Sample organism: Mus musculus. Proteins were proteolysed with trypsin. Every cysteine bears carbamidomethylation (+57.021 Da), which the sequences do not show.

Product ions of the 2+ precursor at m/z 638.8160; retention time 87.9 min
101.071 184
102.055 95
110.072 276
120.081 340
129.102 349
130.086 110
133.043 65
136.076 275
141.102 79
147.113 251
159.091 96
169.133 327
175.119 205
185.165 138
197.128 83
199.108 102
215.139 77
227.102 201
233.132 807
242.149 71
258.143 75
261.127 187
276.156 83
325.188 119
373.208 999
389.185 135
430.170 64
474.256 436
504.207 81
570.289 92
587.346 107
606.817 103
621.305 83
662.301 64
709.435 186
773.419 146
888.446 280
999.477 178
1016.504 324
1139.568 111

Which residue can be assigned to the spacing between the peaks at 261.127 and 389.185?
The spacing of 128.058 matches glutamine (Q), whose residue mass is 128.059.

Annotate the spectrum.
147.113 -> y1+; 276.156 -> y2+; 373.208 -> y3+; 474.256 -> y4+; 587.346 -> y5+; 773.419 -> y6+; 888.446 -> y7+; 1016.504 -> y8+; 261.127 -> b2+; 389.185 -> b3+; 504.207 -> b4+; 129.102 -> y1-H2O+; 130.086 -> y1-NH3+; 258.143 -> y2-H2O+; 999.477 -> y8-NH3+; 197.128 -> b2-CH4SO+; 325.188 -> b3-CH4SO+; 233.132 -> a2+; 606.817 -> parent-CH4SO++; 199.108 -> internal-TP; 215.139 -> internal-IT; 227.102 -> internal-PE; 242.149 -> internal-LQ; 430.170 -> internal-QDW; 101.071 -> imm(Q); 102.055 -> imm(E); 159.091 -> imm(W)

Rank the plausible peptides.
1. M[Oxidation]LQDWITPEK (prob. 99%)

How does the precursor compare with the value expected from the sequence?
Calculated m/z 638.8157 implies an error of +0.4 ppm.